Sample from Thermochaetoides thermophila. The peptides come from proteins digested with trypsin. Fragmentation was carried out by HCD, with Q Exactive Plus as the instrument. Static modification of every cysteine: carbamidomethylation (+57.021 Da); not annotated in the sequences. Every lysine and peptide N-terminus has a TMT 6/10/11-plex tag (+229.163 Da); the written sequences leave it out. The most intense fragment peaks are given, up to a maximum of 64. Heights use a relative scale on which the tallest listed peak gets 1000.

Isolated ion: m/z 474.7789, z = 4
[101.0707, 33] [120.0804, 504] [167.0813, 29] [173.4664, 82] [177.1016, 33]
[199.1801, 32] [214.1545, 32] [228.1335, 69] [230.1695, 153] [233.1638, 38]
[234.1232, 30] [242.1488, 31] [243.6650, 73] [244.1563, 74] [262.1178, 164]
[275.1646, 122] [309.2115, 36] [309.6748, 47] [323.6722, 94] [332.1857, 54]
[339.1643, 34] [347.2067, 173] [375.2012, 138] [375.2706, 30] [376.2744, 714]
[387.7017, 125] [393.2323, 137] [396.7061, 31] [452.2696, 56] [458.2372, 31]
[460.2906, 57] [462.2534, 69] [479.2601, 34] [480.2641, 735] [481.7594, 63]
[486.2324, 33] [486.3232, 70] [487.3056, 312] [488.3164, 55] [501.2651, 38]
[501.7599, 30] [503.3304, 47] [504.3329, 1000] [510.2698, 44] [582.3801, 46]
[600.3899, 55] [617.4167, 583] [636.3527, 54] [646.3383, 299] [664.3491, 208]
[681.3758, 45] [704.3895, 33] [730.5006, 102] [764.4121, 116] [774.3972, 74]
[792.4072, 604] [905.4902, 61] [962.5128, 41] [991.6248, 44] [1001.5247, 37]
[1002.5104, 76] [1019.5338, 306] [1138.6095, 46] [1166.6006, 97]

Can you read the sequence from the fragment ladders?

For precursor m/z 474.7789 and charge 4+: neutral mass 1895.086 Da.

Reading the y ions from the C-terminus, with water plus a proton (19.018) as the start:
y1 376.2744: +357.2566 = K(+229.16)
y2 504.3329: +128.0585 = Q
y3 617.4167: +113.0838 = L/I
y4 730.5006: +113.0839 = L/I
Step from the last y ion to MH+: 1165.59 = an unread stretch

b-ion series, N-terminus onward, starting at 1.007 (a proton):
b1 393.2323: +392.2250 = Y with the terminal +229.16
b2 480.2641: +87.0318 = S
b4 664.3491: +184.0850 = a gap that may be P + S (this step gives no order)
b5 792.4072: +128.0581 = Q
b6 905.4902: +113.0830 = L/I
b7 962.5128: +57.0226 = G
b8 1019.5338: +57.0210 = G
b9 1166.6006: +147.0668 = F

From these steps alone: YS[184.0850]QLGGFLLQK. L = Leu or Ile.

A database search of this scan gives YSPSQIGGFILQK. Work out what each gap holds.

184.0850 Da is PS, whose residues add up to 184.085.
Peptide mass: 1895.092 Da (calculated).

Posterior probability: 0.99
What each peak is: y1 (376.2744); y2 (504.3329); y3 (617.4167); y3 2+ (309.2115); y4 (730.5006); b1 (393.2323); b2 (480.2641); b4 (664.3491); b5 (792.4072); b6 (905.4902); b7 (962.5128); b8 (1019.5338); b9 (1166.6006); y2-H2O (486.3232); y2-NH3 (487.3056); y2-NH3 2+ (244.1563); y3-NH3 (600.3899); b2-H2O (462.2534); b4-H2O (646.3383); b5-H2O (774.3972); b8-H2O (1001.5247); b8-NH3 (1002.5104); a2 (452.2696); a4 (636.3527); a5 (764.4121); a9 (1138.6095); QI-CO internal (214.1545); IGG internal (228.1335); QI internal (242.1488); GGF internal (262.1178); IGGF internal (375.2012); immonium Q (101.0707); immonium F (120.0804); tag ion (230.1695)